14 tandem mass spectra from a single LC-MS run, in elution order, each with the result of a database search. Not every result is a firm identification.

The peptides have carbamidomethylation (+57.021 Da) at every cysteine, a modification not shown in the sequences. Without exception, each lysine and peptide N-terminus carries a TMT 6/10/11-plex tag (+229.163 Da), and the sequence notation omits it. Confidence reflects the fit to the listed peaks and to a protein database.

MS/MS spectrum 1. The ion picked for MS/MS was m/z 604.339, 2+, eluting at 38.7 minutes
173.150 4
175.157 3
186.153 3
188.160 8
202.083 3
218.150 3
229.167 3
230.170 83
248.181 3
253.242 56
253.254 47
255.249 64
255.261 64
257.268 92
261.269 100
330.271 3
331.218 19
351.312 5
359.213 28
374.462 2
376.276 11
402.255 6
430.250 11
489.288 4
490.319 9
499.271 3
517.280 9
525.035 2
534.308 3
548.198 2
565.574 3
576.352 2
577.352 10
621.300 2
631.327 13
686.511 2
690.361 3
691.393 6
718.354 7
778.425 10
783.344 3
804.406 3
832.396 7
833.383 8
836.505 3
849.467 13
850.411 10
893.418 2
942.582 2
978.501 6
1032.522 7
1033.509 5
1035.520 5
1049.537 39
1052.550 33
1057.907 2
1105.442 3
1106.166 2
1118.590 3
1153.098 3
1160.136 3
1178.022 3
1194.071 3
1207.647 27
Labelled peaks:
376.28: y1+
490.32: y2+
577.35: y3+
691.39: y4+
778.43: y5+
849.47: y6+
359.21: b1+
430.25: b2+
517.28: b3+
631.33: b4+
718.35: b5+
832.40: b6+
499.27: b3-H2O+
331.22: a1+
402.26: a2+
489.29: a3+
690.36: a5+
804.41: a6+
230.17: cleaved tag
ID: EASNSNK (prob. 99%)
Protein match: Delta-1-pyrroline-5-carboxylate synthase (MGAL_10B091555, A0A8B6DT57)
Residues: 510-516
Measured neutral mass: 1206.663 Da
Order not shown by the fragments: none

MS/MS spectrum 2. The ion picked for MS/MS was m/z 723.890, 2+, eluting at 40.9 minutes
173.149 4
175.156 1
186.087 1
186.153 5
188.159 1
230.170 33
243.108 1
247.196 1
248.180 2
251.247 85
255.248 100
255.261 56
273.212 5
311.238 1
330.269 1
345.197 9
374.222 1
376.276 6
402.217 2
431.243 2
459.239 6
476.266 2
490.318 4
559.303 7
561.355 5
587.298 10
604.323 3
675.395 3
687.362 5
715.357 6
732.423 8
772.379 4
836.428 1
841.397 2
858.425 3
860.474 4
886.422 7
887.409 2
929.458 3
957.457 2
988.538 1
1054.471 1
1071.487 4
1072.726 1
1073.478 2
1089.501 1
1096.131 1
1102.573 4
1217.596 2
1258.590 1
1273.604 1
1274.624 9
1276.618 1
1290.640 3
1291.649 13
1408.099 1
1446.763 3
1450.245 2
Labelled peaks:
376.28: y1+
490.32: y2+
561.36: y3+
675.40: y4+
732.42: y5+
860.47: y6+
988.54: y7+
1102.57: y9+
345.20: b1+
402.22: b2+
459.24: b3+
587.30: b4+
715.36: b5+
772.38: b6+
886.42: b7+
957.46: b8+
1054.47: b9-NH3+
374.22: a2+
431.24: a3+
559.30: a4+
687.36: a5+
858.43: a7+
929.46: a8+
1446.76: p+
230.17: cleaved tag
ID: DGGQQGNANK (prob. 99%)
Protein match: Profilin (MGAL_10B051314, A0A8B6E3S0)
Residues: 191-200
Measured neutral mass: 1445.765 Da
Order not shown by the fragments: none

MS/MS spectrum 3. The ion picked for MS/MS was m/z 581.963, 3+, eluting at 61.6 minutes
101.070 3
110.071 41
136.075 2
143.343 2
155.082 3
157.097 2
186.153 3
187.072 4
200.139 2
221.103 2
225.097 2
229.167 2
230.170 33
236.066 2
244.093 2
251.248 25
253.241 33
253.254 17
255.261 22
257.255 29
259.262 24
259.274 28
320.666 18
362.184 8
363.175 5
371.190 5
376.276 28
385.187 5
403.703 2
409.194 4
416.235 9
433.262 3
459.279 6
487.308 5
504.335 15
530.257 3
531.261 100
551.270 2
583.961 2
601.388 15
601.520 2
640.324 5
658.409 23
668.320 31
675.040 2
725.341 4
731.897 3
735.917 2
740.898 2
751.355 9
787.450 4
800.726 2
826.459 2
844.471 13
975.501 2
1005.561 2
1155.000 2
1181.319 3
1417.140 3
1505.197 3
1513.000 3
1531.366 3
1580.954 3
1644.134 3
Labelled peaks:
376.28: y1+
504.34: y2+
601.39: y3+
658.41: y4+
787.45: y5+
844.47: y6+
416.24: b2+
531.26: b3+
668.32: b4+
385.19: b5++
487.31: y2-NH3+
826.46: y6-H2O+
751.36: b5-H2O+
640.32: a4+
155.08: int(GP)
187.07: int(GE)
244.09: int(GEG)
101.07: imm Q
110.07: imm H
230.17: cleaved tag
ID: ADDHTMGEGPQK (prob. 99%)
Measured neutral mass: 1742.867 Da
Order not shown by the fragments: A1-D2

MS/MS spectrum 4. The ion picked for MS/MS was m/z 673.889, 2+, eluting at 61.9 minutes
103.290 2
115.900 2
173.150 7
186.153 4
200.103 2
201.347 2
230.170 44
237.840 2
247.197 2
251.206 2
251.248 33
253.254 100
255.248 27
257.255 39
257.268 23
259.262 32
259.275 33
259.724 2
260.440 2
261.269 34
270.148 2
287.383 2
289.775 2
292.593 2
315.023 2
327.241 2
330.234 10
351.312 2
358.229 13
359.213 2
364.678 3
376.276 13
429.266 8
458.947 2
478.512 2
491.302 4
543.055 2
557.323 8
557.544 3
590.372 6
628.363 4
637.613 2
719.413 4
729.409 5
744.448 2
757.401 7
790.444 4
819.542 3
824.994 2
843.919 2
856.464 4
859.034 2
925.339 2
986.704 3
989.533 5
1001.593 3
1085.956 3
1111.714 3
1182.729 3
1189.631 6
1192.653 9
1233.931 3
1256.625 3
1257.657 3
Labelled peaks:
376.28: y1+
491.30: y2+
590.37: y3+
719.41: y4+
790.44: y5+
989.53: y7+
358.23: b1+
429.27: b2+
557.32: b3+
628.36: b4+
757.40: b5+
856.46: b6+
330.23: a1+
729.41: a5+
230.17: cleaved tag
ID: QAQAEVDK (prob. 99%)
Protein match: Nuclear pore complex protein Nup133 (MGAL_10B055913, A0A8B6BH84)
Residues: 468-475
Measured neutral mass: 1345.763 Da
Order not shown by the fragments: none

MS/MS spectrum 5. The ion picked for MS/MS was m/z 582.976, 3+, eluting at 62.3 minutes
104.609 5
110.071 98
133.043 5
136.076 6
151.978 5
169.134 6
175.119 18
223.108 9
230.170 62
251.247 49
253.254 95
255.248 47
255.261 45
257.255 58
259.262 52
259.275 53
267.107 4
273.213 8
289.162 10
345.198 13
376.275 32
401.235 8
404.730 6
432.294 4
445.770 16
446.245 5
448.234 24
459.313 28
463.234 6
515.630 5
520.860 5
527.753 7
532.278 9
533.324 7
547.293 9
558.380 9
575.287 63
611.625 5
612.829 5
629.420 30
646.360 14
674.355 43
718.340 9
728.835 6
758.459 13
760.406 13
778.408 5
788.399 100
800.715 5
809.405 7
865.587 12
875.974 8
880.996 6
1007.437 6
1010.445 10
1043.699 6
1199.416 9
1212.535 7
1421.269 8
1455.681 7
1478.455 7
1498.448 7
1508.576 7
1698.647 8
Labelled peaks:
376.28: y1+
345.20: b1+
446.25: b2+
575.29: b3+
674.36: b4+
788.40: b5+
463.23: b6++
527.75: b7++
459.31: y2-CH4SO+
558.38: y3-CH4SO+
629.42: y4-CH4SO+
758.46: y5-CH4SO+
547.29: a3+
646.36: a4+
760.41: a5+
110.07: imm H
230.17: cleaved tag
ID: DTEVNHEAVM[Oxidation]K (prob. 99%)
Protein match: Eukaryotic translation initiation factor 3 subunit C (MGAL_10B020145, A0A8B6D4L3)
Residues: 296-306
Measured neutral mass: 1745.906 Da
Order not shown by the fragments: A8-M10

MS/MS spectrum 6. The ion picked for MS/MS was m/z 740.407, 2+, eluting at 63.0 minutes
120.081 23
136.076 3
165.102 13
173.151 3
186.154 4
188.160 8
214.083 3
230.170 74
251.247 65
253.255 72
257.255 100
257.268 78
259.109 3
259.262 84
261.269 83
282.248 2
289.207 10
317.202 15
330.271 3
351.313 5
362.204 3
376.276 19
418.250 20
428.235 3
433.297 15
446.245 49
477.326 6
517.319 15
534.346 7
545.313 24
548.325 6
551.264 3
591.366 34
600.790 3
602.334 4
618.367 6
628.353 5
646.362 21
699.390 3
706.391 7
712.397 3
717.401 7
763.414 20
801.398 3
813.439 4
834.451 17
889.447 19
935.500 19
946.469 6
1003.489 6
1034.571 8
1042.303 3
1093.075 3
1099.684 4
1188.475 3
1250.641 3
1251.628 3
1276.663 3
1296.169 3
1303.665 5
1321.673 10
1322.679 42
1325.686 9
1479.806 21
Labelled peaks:
376.28: y1+
477.33: y2+
534.35: y3+
591.37: y4+
706.39: y5+
763.41: y6+
834.45: y7+
935.50: y8+
1034.57: y9+
317.20: b1+
446.25: b2+
545.31: b3+
646.36: b4+
717.40: b5+
889.45: b7+
946.47: b8+
1003.49: b9+
428.24: b2-H2O+
628.35: b4-H2O+
699.39: b5-H2O+
289.21: a1+
418.25: a2+
517.32: a3+
618.37: a4+
1479.81: p+
230.17: cleaved tag
ID: SEVTAGDGGTK (prob. 99%)
Protein match: Uncharacterized protein (MGAL_10B013729, A0A8B6ET54)
Residues: 69-79
Measured neutral mass: 1478.799 Da
Order not shown by the fragments: none

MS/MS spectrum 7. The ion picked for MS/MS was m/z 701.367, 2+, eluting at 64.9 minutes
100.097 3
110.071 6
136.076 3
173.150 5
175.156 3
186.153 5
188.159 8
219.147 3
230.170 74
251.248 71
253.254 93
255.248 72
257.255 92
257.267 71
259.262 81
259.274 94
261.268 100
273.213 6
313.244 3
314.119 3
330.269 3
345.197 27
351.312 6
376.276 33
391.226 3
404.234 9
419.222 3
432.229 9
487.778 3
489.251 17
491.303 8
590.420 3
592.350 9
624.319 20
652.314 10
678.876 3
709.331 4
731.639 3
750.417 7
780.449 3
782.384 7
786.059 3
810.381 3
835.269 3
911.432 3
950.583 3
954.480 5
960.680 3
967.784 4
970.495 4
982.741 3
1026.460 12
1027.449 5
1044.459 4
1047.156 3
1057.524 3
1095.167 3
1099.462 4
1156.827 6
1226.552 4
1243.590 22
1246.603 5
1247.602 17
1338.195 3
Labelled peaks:
376.28: y1+
491.30: y2+
592.35: y3+
750.42: y5+
970.50: y7+
345.20: b1+
432.23: b2+
489.25: b3+
652.31: b4+
709.33: b5+
810.38: b6+
911.43: b7+
1026.46: b8+
404.23: a2+
624.32: a4+
782.38: a6+
136.08: imm Y
230.17: cleaved tag
ID: DSGYGTTDK (prob. 90%)
Protein match: DNA topoisomerase 2-associated protein PAT1 (MGAL_10B027313, A0A8B6HSB1)
Residues: 74-82
Measured neutral mass: 1400.719 Da
Order not shown by the fragments: none

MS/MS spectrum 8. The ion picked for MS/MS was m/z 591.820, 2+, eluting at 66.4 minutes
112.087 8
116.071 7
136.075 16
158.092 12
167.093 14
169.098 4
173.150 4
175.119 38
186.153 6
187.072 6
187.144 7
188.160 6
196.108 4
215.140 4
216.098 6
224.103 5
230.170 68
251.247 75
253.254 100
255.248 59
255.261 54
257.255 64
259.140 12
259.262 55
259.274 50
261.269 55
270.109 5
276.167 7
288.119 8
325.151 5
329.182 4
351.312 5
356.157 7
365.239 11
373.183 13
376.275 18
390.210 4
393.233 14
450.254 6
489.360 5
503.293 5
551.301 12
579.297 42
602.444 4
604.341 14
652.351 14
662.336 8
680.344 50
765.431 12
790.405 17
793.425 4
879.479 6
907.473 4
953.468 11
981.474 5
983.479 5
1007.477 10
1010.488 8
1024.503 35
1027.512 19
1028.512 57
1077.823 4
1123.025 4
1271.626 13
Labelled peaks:
175.12: y1+
276.17: y2+
390.21: y3+
503.29: y4+
604.34: y5+
790.41: y7+
393.23: b1+
450.25: b2+
579.30: b3+
680.34: b4+
793.43: b5+
907.47: b6+
158.09: y1-NH3+
259.14: y2-NH3+
373.18: y3-NH3+
662.34: b4-H2O+
365.24: a1+
551.30: a3+
652.35: a4+
765.43: a5+
879.48: a6+
270.11: int(GET-H2O)
288.12: int(GET)
329.18: int(TIN)
112.09: imm R-NH3
136.08: imm Y
230.17: cleaved tag
ID: YGETINTR (prob. 99%)
Measured neutral mass: 1181.625 Da
Order not shown by the fragments: none

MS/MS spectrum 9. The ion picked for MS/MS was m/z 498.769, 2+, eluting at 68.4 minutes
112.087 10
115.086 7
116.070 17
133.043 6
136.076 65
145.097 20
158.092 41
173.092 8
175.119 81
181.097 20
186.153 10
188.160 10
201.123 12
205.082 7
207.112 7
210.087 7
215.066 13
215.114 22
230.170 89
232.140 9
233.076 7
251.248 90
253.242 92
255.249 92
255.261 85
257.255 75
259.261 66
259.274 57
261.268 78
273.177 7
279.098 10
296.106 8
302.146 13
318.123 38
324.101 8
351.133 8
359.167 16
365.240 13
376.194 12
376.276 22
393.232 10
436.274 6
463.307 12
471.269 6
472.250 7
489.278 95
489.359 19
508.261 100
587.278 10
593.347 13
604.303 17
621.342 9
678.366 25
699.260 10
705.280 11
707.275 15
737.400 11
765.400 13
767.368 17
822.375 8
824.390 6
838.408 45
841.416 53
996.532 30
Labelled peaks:
175.12: y1+
232.14: y2+
376.19: y4+
489.28: y5+
604.30: y6+
393.23: b1+
508.26: b2+
621.34: b3+
678.37: b4+
765.40: b5+
158.09: y1-NH3+
215.11: y2-NH3+
302.15: y3-NH3+
359.17: y4-NH3+
471.27: y5-H2O+
472.25: y5-NH3+
587.28: y6-NH3+
365.24: a1+
593.35: a3+
737.40: a5+
996.53: p+
112.09: imm R-NH3
136.08: imm Y
230.17: cleaved tag
ID: YDIGSGR (prob. 99%)
Measured neutral mass: 995.523 Da
Order not shown by the fragments: none

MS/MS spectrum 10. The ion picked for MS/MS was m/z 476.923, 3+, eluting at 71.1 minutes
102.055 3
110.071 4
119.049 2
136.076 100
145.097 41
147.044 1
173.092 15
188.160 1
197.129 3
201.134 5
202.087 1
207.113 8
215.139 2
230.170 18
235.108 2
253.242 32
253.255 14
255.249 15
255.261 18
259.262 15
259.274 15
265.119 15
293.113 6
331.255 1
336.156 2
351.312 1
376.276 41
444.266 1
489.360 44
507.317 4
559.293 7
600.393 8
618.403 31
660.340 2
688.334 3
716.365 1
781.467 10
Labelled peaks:
376.28: y1+
507.32: y2+
444.27: b2+
559.29: b3+
688.33: b4+
660.34: a4+
102.06: imm E
110.07: imm H
230.17: cleaved tag
ID: VDDEPHMK (prob. 90%)
Protein match: NAD+ kinase (MGAL_10B080887, A0A8B6BHM8)
Residues: 272-279
Measured neutral mass: 1427.747 Da
Order not shown by the fragments: V1-D2, P5-H6

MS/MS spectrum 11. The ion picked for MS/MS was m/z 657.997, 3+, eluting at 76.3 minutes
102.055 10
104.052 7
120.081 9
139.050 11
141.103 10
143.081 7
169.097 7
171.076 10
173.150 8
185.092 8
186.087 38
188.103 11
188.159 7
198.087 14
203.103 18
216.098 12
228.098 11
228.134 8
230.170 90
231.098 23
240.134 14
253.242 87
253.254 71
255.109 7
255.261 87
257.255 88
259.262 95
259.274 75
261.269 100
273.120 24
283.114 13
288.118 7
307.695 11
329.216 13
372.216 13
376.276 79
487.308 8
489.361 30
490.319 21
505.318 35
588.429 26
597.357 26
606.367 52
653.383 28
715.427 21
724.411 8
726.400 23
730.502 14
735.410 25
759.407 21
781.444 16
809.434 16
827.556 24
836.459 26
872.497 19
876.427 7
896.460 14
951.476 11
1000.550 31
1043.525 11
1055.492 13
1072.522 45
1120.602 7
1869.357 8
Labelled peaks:
376.28: y1+
505.32: y2+
606.37: y3+
735.41: y4+
836.46: y5+
951.48: y6+
307.70: b3++
372.22: b4++
487.31: y2-H2O+
597.36: b3-NH3+
726.40: b4-NH3+
102.06: imm E
104.05: imm M
230.17: cleaved tag
ID: IRDEMM[Oxidation]DTETEK (prob. 65%) / IRDEM[Oxidation]MDTETEK (prob. 30%)
Protein match: Calcium-transporting ATPase (MGAL_10B034809, A0A8B6G4E0)
Residues: 235-246
Measured neutral mass: 1970.969 Da

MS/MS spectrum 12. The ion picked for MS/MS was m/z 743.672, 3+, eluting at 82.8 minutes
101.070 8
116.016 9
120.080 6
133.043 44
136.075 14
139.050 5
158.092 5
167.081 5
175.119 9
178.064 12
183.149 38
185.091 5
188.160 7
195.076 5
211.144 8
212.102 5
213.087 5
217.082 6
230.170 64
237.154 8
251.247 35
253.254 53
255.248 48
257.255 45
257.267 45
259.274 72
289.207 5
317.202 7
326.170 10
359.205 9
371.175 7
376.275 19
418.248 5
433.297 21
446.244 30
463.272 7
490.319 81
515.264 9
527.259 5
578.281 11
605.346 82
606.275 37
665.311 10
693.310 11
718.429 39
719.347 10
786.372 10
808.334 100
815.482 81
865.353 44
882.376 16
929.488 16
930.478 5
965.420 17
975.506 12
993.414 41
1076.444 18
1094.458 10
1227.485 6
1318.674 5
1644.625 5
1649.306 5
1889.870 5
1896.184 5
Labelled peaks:
376.28: y1+
433.30: y2+
490.32: y3+
605.35: y4+
718.43: y5+
815.48: y6+
975.51: y7+
317.20: b1+
446.24: b2+
606.28: b3+
693.31: b4+
808.33: b5+
865.35: b6+
993.41: b7+
1094.46: b8+
1076.44: b8-H2O+
289.21: a1+
418.25: a2+
578.28: a3+
665.31: a4+
965.42: a7+
183.15: int(PL-CO)
211.14: int(PL)
326.17: int(PLD)
371.18: int(CPL)
101.07: imm Q
133.04: imm C(cam)
230.17: cleaved tag
ID: SECSDGQTCCPLDGGK (prob. 99%)
Measured neutral mass: 2227.994 Da
Order not shown by the fragments: none

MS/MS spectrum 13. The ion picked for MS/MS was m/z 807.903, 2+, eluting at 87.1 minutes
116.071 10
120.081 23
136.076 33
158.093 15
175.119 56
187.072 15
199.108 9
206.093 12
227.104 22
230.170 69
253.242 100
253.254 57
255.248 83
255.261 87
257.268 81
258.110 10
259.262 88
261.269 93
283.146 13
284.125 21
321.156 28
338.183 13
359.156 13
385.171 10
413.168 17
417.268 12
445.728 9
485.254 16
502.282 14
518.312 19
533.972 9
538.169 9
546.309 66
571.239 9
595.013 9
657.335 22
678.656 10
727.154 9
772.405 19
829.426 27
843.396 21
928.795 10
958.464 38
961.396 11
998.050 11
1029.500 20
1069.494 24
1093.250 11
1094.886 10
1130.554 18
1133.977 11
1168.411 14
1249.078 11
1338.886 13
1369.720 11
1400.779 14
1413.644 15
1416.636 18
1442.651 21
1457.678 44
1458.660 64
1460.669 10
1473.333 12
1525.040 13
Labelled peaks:
175.12: y1+
338.18: y2+
485.25: y3+
657.34: y5+
843.40: y7+
1069.49: y9+
546.31: b4+
772.41: b6+
829.43: b7+
958.46: b8+
1029.50: b9+
1130.55: b10+
158.09: y1-NH3+
321.16: y2-NH3+
417.27: a3+
518.31: a4+
258.11: int(GEA)
284.13: int(PEG)
359.16: int(GEAT)
385.17: int(TPEG)
413.17: int(PEGE)
120.08: imm F
136.08: imm Y
230.17: cleaved tag
ID: GGTTPEGEATFYR (prob. 99%)
Protein match: 2',5'-phosphodiesterase 12 (MGAL_10B003677, A0A8B6E2G1)
Residues: 353-365
Measured neutral mass: 1613.791 Da
Order not shown by the fragments: G1-T4, P5-E6

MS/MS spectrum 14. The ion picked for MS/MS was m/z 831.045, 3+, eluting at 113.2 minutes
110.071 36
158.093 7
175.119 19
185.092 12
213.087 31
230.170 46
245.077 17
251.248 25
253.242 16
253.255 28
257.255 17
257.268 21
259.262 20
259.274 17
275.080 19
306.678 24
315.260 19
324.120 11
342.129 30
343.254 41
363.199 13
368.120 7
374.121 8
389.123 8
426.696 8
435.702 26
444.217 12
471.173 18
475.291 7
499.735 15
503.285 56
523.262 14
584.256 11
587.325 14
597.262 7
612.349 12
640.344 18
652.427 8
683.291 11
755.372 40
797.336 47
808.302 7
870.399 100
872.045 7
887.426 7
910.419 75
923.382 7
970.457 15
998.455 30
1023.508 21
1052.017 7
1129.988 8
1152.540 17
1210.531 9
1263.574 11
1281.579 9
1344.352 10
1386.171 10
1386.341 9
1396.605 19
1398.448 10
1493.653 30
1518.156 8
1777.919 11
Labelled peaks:
175.12: y1+
523.26: y4+
683.29: y5+
797.34: y6+
910.42: y7+
1023.51: y8+
1152.54: y9+
1281.58: y10+
1396.61: y11+
1493.65: y12+
343.25: b1+
503.29: b2+
640.34: b3+
755.37: b4+
870.40: b5+
435.70: b5++
998.46: b6+
499.74: b6++
1210.53: b8+
158.09: y1-NH3+
1263.57: y10-H2O+
426.70: b5-H2O++
597.26: b8-NH3++
315.26: a1+
475.29: a2+
612.35: a3+
970.46: a6+
185.09: int(PD-CO)
213.09: int(PD)
245.08: int(DE)
275.08: int(NC)
324.12: int(PDE-H2O)
342.13: int(PDE)
368.12: int(HDD)
374.12: int(DEE)
389.12: int(NCN)
471.17: int(PDEE)
584.26: int(PDEEI)
110.07: imm H
230.17: cleaved tag
ID: LCHDDQPDEEILNCNFSR (prob. 99%)
Measured neutral mass: 2490.113 Da
Order not shown by the fragments: N15-S17

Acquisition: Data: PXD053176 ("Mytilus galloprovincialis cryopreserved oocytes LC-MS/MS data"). Material from Mytilus galloprovincialis was analysed. Conditions of this sample: material: oocytes; multiplexed conditions: seawater control, DMSO 1.5 M, ethylene glycol 1.5 M, each cryoprotectant with flash freezing or monitored slow freezing; fraction: 2. Proteins were cut into peptides with trypsin. What were the spectra measured on? LTQ Orbitrap Elite.